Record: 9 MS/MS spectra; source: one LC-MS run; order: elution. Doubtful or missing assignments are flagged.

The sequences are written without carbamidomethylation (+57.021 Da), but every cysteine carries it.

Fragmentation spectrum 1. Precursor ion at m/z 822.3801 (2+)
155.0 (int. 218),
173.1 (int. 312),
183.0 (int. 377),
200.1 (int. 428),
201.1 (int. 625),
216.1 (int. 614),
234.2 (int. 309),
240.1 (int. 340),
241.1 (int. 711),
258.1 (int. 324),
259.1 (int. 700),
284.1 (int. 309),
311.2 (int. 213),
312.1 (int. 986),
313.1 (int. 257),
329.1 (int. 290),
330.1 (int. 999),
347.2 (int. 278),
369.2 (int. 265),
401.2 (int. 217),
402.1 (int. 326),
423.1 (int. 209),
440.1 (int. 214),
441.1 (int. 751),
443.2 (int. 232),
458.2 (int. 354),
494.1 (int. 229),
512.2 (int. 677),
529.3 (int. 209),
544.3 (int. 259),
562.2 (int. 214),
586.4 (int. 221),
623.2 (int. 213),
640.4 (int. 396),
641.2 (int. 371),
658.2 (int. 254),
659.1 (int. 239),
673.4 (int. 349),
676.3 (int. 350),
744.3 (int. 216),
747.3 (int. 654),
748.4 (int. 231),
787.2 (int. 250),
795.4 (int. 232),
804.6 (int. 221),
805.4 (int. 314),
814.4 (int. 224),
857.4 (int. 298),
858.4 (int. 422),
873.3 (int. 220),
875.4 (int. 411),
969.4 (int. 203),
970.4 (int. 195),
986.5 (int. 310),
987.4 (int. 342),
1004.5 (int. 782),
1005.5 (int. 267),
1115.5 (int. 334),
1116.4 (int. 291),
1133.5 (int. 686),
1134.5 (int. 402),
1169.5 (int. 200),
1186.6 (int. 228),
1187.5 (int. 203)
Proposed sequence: no peptide assigned
Precursor neutral mass: 1642.746 Da

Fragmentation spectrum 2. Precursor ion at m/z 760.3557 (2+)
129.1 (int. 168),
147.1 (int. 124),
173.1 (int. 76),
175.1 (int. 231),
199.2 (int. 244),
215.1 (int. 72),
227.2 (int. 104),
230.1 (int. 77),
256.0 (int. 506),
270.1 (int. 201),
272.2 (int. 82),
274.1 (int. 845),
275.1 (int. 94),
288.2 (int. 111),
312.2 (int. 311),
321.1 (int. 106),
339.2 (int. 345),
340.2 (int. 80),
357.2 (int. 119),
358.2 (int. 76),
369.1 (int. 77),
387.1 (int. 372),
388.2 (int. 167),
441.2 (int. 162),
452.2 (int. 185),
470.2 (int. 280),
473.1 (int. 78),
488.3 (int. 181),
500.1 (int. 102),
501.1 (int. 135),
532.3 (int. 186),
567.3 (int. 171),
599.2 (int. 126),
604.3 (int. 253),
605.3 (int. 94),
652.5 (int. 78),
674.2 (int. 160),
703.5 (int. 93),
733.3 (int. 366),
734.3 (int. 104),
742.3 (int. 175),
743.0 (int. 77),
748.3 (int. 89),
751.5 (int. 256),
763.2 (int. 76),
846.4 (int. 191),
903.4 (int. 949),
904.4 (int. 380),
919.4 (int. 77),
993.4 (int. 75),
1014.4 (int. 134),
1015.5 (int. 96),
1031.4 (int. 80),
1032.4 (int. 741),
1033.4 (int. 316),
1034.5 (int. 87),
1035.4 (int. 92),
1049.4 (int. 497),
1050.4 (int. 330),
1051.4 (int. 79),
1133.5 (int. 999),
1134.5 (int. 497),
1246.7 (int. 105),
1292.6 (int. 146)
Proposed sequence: [+27.9949]-STGLTEGLEYEHR, 90%
Precursor error: +1.2 ppm
Backbone bonds with an ion: 11 of 12
Precursor neutral mass: 1518.697 Da
Labelled peaks: y1 175.1, b2-H2O 199.2, b3-H2O 256.0, b3 274.1, y2 312.2, b4-H2O 369.1, b4 387.1, y3 441.2, y7++ 452.2, b5-H2O 470.2, b5 488.3, y9++ 567.3, b6-H2O 599.2, y4 604.3, y4 M+1 605.3, y11++ 652.5, b7 674.2, y5 733.3, y5 M+1 734.3, parent-H2O++ 751.5, y6 846.4, y7 903.4, y7 M+1 904.4, y8-H2O 1014.4, y8 1032.4, y8 M+1 1033.4, y9 1133.5, y9 M+1 1134.5, y10 1246.7

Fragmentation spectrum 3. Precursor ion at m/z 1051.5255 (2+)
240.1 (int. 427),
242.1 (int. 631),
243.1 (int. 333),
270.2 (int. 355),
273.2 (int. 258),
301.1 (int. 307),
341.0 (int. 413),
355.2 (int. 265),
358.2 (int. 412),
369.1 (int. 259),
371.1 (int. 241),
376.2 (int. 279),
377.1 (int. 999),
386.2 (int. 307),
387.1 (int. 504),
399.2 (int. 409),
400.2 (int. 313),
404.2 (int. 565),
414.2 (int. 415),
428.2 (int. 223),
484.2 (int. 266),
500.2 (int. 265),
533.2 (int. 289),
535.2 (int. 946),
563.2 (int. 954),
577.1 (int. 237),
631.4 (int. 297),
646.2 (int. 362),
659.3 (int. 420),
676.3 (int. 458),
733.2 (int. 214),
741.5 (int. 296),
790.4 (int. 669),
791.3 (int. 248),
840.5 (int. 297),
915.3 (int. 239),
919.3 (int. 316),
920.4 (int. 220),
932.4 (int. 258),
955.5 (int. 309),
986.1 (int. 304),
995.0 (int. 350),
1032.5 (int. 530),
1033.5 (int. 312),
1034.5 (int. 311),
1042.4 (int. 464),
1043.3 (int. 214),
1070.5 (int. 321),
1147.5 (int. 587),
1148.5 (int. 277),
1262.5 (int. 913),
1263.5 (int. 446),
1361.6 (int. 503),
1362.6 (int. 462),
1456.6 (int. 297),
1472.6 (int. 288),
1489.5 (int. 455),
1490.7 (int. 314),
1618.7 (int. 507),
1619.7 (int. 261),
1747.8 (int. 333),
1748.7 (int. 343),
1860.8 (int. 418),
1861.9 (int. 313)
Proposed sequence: IKLEQQ[+0.9840]VDDLEGSLEQEK, 65%; alternatively IKLEQ[+0.9840]QVDDLEGSLEQEK, 30%
The doubt is over which residue is modified.
Precursor neutral mass: 2101.036 Da
Labelled peaks (top candidate): b2 242.1, b3 355.2, y3 404.2, b4 484.2, y4 533.2, y5 646.2, y6 733.2, b6 741.5, y7 790.4, y7 M+1 791.3, b7 840.5, y8 919.3, y8 M+1 920.4, b8 955.5, y17++ 995.0, y9 1032.5, y9 M+1 1033.5, parent-H2O++ 1042.4, b9 1070.5, y10 1147.5, y10 M+1 1148.5, y11 1262.5, y11 M+1 1263.5, y12 1361.6, y12 M+1 1362.6, b13 1456.6, y13-H2O 1472.6, y13 1490.7, y14 1618.7, y14 M+1 1619.7, y15 1747.8, y15 M+1 1748.7, y16 1860.8, y16 M+1 1861.9

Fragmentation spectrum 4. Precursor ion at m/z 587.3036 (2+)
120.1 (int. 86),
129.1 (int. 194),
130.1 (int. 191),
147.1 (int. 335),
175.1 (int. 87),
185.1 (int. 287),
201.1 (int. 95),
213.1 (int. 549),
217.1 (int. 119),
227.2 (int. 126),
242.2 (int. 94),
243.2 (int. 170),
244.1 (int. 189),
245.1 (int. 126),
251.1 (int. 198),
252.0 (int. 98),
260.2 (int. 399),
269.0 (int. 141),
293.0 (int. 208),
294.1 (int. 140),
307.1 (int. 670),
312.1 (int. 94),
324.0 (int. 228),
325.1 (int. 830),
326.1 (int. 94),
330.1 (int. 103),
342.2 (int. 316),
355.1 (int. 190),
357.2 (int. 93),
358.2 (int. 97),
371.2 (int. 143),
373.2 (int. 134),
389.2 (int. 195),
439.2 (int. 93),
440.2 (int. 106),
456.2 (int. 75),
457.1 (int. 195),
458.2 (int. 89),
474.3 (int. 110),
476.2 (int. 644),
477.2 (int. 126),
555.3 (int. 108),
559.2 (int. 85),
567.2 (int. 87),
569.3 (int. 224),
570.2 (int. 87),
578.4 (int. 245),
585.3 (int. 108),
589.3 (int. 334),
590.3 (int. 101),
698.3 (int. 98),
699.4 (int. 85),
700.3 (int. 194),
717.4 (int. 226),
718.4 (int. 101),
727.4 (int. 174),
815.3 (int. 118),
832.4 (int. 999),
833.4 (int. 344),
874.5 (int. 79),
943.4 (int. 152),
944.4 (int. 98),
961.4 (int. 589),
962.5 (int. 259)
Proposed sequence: [+27.9949]-ALEDQLSEIK, 80%
Precursor neutral mass: 1172.593 Da
Labelled peaks: y1-H2O 129.1, y1 147.1, a2 185.1, b2 213.1, y2-H2O 242.2, y2-NH3 243.2, y2 260.2, b3 342.2, y3-H2O 371.2, y3 389.2, b4-H2O 439.2, b4 457.1, y4 476.2, y4 M+1 477.2, b5-H2O 567.2, parent-H2O++ 578.4, b5 585.3, y5 589.3, y5 M+1 590.3, b6 698.3, y6 717.4, y6 M+1 718.4, y7 832.4, y7 M+1 833.4, y8-H2O 943.4, y8 961.4, y8 M+1 962.5

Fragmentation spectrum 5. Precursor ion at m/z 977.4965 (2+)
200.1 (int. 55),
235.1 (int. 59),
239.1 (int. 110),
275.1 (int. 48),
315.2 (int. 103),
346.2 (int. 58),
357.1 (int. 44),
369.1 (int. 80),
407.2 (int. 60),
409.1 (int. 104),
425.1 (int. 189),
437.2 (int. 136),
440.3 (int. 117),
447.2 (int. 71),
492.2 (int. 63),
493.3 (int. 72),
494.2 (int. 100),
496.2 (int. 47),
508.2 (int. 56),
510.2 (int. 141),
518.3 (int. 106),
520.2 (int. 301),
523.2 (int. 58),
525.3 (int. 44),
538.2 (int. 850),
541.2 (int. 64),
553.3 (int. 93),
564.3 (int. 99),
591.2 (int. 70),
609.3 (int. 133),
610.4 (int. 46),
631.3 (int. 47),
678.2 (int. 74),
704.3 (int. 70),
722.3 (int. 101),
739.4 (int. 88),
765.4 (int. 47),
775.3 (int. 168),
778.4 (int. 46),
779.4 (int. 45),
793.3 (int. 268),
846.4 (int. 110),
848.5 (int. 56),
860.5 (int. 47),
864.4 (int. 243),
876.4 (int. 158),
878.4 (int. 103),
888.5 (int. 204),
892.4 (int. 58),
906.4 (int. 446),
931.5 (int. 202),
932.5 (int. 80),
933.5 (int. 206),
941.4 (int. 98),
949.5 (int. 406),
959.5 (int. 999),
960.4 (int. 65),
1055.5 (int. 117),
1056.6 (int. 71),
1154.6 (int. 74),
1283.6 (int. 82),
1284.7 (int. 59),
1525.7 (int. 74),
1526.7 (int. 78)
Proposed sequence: AKDINQ[+0.9840]EVYNFLATAGAK, 50%; alternatively AKDIN[+0.9840]QEVYNFLATAGAK, 40%
The doubt is over which residue is modified.
Precursor neutral mass: 1952.978 Da
Labelled peaks (top candidate): y3 275.1, b3 315.2, y4 346.2, y5 447.2, y6 518.3, b5-NH3 525.3, y7 631.3, y8 778.4, y16++ 878.4, y9 892.4, y10 1055.5, y10 M+1 1056.6, y11 1154.6, y12 1283.6, y12 M+1 1284.7, y14 1526.7

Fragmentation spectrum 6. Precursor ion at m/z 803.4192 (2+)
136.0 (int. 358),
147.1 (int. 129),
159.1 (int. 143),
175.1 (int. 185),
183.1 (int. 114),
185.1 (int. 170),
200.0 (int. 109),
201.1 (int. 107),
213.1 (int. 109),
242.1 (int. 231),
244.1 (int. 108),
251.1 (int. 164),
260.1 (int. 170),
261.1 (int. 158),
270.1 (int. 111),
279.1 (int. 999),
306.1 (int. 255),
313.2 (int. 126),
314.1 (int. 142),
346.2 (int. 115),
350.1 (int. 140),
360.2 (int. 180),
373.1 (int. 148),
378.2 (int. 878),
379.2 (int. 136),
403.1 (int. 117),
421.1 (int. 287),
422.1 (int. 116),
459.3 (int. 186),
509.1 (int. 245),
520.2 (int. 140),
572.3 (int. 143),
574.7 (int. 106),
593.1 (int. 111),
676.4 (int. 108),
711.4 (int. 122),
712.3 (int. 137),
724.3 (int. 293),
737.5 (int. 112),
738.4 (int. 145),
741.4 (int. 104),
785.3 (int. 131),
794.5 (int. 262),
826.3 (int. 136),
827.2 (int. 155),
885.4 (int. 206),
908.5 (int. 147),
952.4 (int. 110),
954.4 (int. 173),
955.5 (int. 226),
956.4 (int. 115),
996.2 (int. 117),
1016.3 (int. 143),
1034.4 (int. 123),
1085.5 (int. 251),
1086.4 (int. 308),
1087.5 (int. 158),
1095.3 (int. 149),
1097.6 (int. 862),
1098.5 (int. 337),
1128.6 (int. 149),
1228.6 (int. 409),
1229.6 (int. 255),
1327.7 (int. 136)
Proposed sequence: [+27.9949]-IHVMPDTPDILQAK, 85%
Precursor error: +0.4 ppm
Backbone bonds with an ion: 8 of 13
Precursor neutral mass: 1604.824 Da
Labelled peaks: y1 147.1, y2-H2O 200.0, a2 251.1, b2 279.1, y3 346.2, a3 350.1, b3-H2O 360.2, b3 378.2, b3 M+1 379.2, y4 459.3, b4 509.1, y5 572.3, parent-H2O++ 794.5, y8 885.4, b9-H2O 1016.3, b9 1034.4, y10 1097.6, y10 M+1 1098.5, y11 1228.6, y11 M+1 1229.6, y12 1327.7

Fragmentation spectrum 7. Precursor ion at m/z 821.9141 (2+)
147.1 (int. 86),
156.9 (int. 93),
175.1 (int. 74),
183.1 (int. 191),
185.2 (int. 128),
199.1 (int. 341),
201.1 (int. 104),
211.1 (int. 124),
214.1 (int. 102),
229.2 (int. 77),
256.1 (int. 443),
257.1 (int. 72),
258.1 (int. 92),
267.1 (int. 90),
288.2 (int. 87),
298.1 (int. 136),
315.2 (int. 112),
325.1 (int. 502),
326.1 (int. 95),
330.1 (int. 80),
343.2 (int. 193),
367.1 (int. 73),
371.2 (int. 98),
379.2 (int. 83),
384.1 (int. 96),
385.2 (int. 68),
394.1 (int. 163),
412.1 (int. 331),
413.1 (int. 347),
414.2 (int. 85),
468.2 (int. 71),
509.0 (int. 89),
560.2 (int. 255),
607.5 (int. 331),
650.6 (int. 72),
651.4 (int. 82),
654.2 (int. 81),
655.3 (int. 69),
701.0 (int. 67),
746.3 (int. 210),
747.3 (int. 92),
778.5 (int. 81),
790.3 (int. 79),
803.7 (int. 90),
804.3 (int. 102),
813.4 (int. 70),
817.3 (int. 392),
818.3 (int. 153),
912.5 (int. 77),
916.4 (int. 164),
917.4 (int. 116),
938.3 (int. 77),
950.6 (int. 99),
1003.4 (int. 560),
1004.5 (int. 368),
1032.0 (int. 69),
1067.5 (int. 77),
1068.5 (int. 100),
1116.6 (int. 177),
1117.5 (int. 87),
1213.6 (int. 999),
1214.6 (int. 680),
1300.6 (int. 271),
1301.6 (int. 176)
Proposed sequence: [+27.9949]-VAGSSPISVAWFHEK, 85%
Precursor error: -0.9 ppm
Backbone bonds with an ion: 12 of 14
Precursor neutral mass: 1641.814 Da
Labelled peaks: y1 147.1, b2 199.1, b3 256.1, y2-H2O 258.1, a4 315.2, b4-H2O 325.1, b4 343.2, b5-H2O 412.1, y3 413.1, y3 M+1 414.2, y4 560.2, y10++ 607.5, y5 746.3, y5 M+1 747.3, y6 817.3, y6 M+1 818.3, y7 916.4, y7 M+1 917.4, y8 1003.4, y8 M+1 1004.5, y9 1116.6, y9 M+1 1117.5, y10 1213.6, y10 M+1 1214.6, y11 1300.6, y11 M+1 1301.6

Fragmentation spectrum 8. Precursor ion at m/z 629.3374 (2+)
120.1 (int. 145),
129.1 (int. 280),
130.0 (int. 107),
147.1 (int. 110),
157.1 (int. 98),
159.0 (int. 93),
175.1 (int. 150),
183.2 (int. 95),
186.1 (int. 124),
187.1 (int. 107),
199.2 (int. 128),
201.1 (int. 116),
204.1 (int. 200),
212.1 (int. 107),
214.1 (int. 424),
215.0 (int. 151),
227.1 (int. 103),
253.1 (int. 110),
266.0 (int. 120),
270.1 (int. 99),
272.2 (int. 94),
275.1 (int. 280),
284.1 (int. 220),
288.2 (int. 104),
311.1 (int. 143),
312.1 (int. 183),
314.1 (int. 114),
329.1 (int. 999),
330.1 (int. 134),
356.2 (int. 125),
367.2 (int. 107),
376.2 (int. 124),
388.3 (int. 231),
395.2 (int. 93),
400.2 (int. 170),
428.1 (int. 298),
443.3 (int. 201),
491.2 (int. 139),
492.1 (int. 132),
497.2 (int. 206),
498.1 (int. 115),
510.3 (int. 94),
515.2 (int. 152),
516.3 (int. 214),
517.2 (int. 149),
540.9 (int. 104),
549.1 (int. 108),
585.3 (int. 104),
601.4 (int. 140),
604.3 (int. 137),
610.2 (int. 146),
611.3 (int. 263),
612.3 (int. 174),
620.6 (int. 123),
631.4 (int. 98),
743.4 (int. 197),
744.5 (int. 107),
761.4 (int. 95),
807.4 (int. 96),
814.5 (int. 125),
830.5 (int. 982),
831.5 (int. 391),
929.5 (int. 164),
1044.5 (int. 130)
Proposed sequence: [+27.9949]-GQDVSILEIAGK, 85%
Precursor error: -0.8 ppm
Backbone bonds with an ion: 9 of 11
Precursor neutral mass: 1256.660 Da
Labelled peaks: y1 147.1, a2 or y2-H2O 186.1, y2 204.1, b2 214.1, y3 275.1, b3-H2O 311.1, b3-NH3 312.1, b3 329.1, y4 388.3, a4 400.2, b4 428.1, b5-H2O 497.2, b5 515.2, y5 517.2, b6-H2O 610.2, parent-H2O++ 620.6, y7 743.4, y7 M+1 744.5, y8 830.5, y8 M+1 831.5, y9 929.5, y10 1044.5

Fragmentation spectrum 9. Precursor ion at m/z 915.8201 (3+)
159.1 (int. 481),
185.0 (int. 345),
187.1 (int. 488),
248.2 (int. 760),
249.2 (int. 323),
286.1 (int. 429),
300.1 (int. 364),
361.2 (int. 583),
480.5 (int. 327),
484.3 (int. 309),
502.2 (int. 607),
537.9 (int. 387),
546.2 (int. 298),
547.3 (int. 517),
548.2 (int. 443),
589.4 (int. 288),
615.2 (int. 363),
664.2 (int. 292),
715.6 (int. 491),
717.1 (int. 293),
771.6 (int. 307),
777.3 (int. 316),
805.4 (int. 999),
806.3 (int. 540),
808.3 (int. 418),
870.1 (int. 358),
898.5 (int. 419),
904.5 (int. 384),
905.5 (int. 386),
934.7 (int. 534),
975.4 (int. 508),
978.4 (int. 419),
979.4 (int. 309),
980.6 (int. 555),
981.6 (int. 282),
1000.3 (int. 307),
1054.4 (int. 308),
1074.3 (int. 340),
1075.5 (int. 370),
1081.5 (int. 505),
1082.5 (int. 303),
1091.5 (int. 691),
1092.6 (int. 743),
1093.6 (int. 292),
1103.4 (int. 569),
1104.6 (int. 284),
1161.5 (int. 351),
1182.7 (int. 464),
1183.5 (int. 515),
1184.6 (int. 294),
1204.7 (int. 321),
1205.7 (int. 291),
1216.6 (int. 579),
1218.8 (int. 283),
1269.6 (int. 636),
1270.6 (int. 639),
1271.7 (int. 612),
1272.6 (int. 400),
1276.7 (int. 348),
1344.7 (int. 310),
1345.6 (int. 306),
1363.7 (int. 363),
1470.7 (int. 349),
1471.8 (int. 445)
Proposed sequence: KYSVWIGGSILASLSTFQQMWITK as its M+1 isotope, 80%
Precursor neutral mass: 2744.438 Da (M+1 peak)
Labelled peaks: imm W 159.1, y2 248.2, y3 361.2, b10++ 546.2, y4 547.3, b5 664.2, b6 777.3, b9 978.4, b9 M+1 979.4, y8 1081.5, y8 M+1 1082.5, b10 1091.5, y21++ or b21-H2O++ 1183.5, b11 1204.7, b11 M+1 1205.7, y10 1269.6, y10 M+1 1270.6

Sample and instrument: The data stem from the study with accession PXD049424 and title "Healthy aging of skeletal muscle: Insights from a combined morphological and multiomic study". Species: Homo sapiens. Recorded for this sample: material: skeletal muscle biopsy; clinical group: healthy (no neuromuscular disorder); extract: whole tissue protein lysate, tryptic digest. The sample was digested using trypsin. MS/MS on Orbitrap Fusion Lumos, fragmentation by HCD. Fragment masses are of low resolution, good to about 0.5 m/z.